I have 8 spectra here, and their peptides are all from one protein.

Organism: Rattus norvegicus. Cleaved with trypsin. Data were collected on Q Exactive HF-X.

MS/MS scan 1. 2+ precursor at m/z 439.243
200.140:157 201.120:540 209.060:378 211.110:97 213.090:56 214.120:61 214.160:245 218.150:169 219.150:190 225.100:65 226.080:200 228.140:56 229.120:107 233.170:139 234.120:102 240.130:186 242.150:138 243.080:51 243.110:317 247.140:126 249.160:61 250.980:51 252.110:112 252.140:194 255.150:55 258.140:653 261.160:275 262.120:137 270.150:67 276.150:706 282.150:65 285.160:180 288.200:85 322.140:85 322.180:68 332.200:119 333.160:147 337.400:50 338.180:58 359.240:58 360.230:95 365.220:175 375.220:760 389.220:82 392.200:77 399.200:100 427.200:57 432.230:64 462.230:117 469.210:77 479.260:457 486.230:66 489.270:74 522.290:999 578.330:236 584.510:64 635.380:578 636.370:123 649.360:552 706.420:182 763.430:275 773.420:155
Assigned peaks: 225.100: b3-H2O; 226.080: b3-NH3; 242.150: internal GAL; 243.110: b3; 258.140: y2-H2O; 261.160: internal LF; 276.150: y2; 338.180: b4-H2O; 375.220: y3; 486.230: b5-NH3; 489.270: internal LFVE; 522.290: y4; 635.380: y5; 706.420: y6; 763.430: y7
Proposed sequence: NGALFVEK
Est. probability: 99%

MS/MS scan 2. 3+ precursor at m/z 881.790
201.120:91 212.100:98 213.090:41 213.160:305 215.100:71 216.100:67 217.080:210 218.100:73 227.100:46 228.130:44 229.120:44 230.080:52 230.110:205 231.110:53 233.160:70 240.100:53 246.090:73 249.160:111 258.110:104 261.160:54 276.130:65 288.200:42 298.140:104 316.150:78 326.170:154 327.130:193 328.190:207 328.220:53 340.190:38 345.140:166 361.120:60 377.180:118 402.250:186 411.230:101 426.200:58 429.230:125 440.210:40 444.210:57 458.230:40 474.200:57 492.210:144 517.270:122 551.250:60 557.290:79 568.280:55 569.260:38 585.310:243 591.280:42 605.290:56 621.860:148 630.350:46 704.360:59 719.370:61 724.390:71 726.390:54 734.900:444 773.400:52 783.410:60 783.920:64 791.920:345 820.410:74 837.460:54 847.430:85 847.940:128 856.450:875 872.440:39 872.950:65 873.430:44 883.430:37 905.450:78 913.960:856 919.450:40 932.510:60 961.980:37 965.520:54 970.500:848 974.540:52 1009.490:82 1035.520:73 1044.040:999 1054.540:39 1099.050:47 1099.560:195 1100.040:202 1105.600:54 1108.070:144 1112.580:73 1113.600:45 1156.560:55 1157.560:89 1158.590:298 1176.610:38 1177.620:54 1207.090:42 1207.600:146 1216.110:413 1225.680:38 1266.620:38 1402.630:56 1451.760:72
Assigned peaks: 213.160: b2; 217.080: internal DT; 229.120: internal ID; 261.160: internal FI; 298.140: internal VDT-H2O; 316.150: internal VDT; 327.130: internal DTQ-H2O; 328.190: b3; 345.140: internal DTQ; 377.180: internal TQF; 411.230: b4-H2O; 429.230: b4; 444.210: internal VDTQ; 492.210: internal DTQF; 557.290: b5; 568.280: y5-NH3; 585.310: y5; 621.860: y10++; 704.360: b6; 724.390: y6-NH3; 726.390: y12-NH3++; 734.900: y12++; 783.410: y13-NH3++; 791.920: y13++; 837.460: y7-NH3; 847.430: y14-H2O++; 847.940: y14-NH3++; 856.450: y14++; 905.450: y15-NH3++; 913.960: y15++; 961.980: y16-NH3++; 965.520: y8-NH3; 970.500: y16++; 1035.520: y17-NH3++; 1044.040: y17++; 1099.050: y18-H2O++; 1099.560: y18-NH3++; 1108.070: y18++; 1112.580: y9-NH3; 1157.560: b10-H2O; 1158.590: y19++; 1207.090: y20-H2O++; 1207.600: y20-NH3++; 1216.110: y20++; 1225.680: y10-NH3; 1451.760: y12-NH3
Proposed sequence: IVDTQFIDENPELFQLRPAQNR
Est. probability: 99%

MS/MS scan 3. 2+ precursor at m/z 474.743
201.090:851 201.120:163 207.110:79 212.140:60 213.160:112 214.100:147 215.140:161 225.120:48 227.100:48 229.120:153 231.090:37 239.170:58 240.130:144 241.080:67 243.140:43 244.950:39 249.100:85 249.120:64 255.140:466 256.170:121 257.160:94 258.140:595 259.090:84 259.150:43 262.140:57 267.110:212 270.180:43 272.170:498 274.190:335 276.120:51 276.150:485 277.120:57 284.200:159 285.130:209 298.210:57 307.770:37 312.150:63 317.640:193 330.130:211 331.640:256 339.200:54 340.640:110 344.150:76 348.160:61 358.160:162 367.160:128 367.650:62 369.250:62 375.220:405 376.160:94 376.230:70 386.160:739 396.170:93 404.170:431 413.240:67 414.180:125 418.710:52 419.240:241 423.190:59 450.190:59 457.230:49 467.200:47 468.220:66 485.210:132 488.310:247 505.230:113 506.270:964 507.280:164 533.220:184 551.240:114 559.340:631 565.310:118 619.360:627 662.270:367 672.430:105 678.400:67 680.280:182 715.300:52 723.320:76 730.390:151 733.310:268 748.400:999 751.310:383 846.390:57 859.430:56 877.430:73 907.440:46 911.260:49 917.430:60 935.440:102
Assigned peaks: 201.090: b2; 272.170: y2; 330.130: b3; 419.240: y3; 506.270: y4; 619.360: y5; 730.390: y6-H2O; 748.400: y6; 859.430: y7-H2O; 877.430: y7
Proposed sequence: AEELSFPR
Est. probability: 99%

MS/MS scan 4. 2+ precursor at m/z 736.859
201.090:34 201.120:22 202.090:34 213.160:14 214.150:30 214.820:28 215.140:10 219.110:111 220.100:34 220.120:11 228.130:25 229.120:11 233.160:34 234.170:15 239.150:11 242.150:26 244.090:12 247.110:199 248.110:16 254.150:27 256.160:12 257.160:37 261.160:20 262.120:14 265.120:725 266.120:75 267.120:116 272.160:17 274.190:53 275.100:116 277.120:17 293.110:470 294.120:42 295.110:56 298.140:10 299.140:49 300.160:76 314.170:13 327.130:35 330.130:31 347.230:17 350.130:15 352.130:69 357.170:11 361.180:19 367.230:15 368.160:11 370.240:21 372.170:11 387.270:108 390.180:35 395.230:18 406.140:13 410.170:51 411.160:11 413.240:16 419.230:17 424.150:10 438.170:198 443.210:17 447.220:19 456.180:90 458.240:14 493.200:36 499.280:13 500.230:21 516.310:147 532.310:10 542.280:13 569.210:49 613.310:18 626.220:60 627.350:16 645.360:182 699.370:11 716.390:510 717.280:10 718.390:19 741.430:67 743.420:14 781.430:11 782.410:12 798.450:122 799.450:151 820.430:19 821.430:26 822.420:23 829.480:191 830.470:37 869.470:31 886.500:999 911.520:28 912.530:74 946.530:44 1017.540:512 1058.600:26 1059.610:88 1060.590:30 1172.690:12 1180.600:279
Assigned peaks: 213.160: internal LV; 242.150: internal GLA; 257.160: y2-NH3; 265.120: a2; 274.190: y2; 275.100: b2-H2O; 293.110: b2; 295.110: internal YM; 314.170: internal LAE; 330.130: internal AEE; 352.130: internal YMG; 370.240: y3-NH3; 387.270: y3; 438.170: b3-H2O; 456.180: b3; 499.280: y4-NH3; 516.310: y4; 569.210: b4-H2O; 626.220: b5-H2O; 627.350: y5-H2O; 645.360: y5; 699.370: y6-NH3; 716.390: y6; 829.480: y7; 869.470: y8-NH3; 886.500: y8; 1017.540: y9; 1180.600: y10
Proposed sequence: EYYMGLAEELVR
Est. probability: 99%

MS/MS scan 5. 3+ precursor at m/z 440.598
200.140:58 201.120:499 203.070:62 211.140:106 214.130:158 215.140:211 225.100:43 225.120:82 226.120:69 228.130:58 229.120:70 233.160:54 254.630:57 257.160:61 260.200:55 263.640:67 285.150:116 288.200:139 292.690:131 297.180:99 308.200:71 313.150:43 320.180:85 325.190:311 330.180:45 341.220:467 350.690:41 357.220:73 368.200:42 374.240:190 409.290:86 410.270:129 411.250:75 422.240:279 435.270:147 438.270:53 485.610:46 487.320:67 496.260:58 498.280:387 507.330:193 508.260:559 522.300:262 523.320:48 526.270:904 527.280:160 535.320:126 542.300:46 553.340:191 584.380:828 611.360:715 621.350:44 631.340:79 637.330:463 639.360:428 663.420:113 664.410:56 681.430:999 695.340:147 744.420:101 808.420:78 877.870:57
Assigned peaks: 214.130: b2; 226.120: internal PGA; 254.630: b6-H2O++; 260.200: y2; 263.640: b6++; 292.690: y5++; 313.150: internal PGAS; 320.180: b7++; 325.190: internal PLN; 341.220: y6++; 357.220: y3-NH3; 368.200: b4; 374.240: y3; 422.240: internal PPLN; 438.270: internal PLNL; 487.320: y4; 498.280: a6; 508.260: b6-H2O; 526.270: b6; 535.320: internal PPLNL; 584.380: y5; 611.360: a7; 621.350: b7-H2O; 639.360: b7; 664.410: y6-NH3; 681.430: y6
Proposed sequence: GRPGASLPPLNLK
Est. probability: 99%

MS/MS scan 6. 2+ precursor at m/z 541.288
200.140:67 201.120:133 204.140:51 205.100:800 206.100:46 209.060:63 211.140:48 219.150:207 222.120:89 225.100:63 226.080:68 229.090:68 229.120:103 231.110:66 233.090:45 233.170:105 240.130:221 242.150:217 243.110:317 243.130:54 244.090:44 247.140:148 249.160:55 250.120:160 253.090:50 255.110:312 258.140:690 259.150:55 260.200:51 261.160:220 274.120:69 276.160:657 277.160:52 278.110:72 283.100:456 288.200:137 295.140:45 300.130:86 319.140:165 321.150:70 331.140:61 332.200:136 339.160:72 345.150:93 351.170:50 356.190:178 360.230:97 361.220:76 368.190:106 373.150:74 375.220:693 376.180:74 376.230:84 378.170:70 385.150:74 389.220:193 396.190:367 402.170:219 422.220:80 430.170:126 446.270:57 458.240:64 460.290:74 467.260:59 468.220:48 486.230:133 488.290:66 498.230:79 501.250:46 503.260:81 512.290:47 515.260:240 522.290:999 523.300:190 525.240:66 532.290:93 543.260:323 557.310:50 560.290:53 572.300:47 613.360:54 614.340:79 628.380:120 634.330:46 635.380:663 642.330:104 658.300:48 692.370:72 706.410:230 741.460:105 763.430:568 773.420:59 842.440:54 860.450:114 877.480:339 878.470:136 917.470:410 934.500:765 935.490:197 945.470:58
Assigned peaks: 205.100: b2; 229.120: internal VE; 242.150: internal GAL; 243.110: internal NGA; 258.140: y2-H2O; 261.160: internal LF; 276.160: y2; 300.130: internal GNGA; 319.140: b3; 332.200: internal ALF; 356.190: internal NGAL; 360.230: internal LFV; 375.220: y3; 389.220: internal GALF; 430.170: b5-NH3; 522.290: y4; 532.290: p-H2O++; 543.260: b6-NH3; 560.290: b6; 635.380: y5; 706.410: y6; 763.430: y7; 860.450: y8-NH3; 877.480: y8; 917.470: y9-NH3; 934.500: y9
Proposed sequence: FGNGALFVEK
Est. probability: 99%

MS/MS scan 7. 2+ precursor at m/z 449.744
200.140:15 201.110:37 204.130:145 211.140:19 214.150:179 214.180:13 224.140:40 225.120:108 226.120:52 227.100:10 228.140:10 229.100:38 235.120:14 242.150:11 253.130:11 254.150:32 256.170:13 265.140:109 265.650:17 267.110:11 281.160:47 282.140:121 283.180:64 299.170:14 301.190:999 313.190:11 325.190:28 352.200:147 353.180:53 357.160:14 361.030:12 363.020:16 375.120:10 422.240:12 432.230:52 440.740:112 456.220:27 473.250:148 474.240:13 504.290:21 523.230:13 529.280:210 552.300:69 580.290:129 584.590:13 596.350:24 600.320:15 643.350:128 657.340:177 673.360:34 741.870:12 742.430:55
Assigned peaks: 224.140: b2-H2O; 225.120: b2-NH3; 226.120: internal GAP; 229.100: internal PM; 242.150: b2; 265.140: y5++; 281.160: b3-H2O; 282.140: b3-NH3; 299.170: b3; 301.190: y3; 352.200: b4-H2O; 353.180: b4-NH3; 357.160: internal GAPM; 432.230: y4; 440.740: p-H2O++; 529.280: y5; 580.290: b6-H2O; 600.320: y6; 657.340: y7
Proposed sequence: QIGAPMPGK
Est. probability: 99%

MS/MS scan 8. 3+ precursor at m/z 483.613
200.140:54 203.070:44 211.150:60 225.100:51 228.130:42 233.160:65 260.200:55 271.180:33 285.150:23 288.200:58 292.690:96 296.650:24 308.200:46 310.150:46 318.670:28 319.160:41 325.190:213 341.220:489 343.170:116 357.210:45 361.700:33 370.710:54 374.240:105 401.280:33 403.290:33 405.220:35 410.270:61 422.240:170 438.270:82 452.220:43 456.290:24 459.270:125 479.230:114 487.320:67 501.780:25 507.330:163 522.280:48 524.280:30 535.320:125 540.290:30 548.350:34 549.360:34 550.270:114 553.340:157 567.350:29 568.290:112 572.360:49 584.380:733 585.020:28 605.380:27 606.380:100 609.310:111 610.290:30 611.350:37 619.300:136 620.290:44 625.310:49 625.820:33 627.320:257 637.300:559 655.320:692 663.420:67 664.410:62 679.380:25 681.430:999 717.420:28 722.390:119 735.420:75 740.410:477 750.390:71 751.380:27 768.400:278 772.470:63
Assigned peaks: 260.200: y2; 292.690: y5++; 319.160: b7-H2O++; 325.190: internal PLN; 341.220: y6++; 343.170: b3; 357.210: y3-NH3; 374.240: y3; 422.240: internal PPLN; 438.270: internal PLNL; 479.230: b5-H2O; 487.320: y4; 540.290: a6; 550.270: b6-H2O; 567.350: y5-NH3; 568.290: b6; 584.380: y5; 627.320: a7; 637.300: b7-H2O; 655.320: b7; 664.410: y6-NH3; 681.430: y6; 740.410: a8; 750.390: b8-H2O; 751.380: b8-NH3; 768.400: b8
Proposed sequence: EGRPGASLPPLNLK
Est. probability: 99%

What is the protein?
Pyruvate carboxylase, mitochondrial (Pc, P52873).

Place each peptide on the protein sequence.
FGNGALFVEK (228-237), NGALFVEK (230-237), IVDTQFIDENPELFQLRPAQNR (475-496), EYYMGLAEELVR (721-732), AEELSFPR (935-942), EGRPGASLPPLNLK (975-988), GRPGASLPPLNLK (976-988), QIGAPMPGK (1111-1119).

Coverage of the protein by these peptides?
The covered part amounts to 75 of 1178 residues (6%).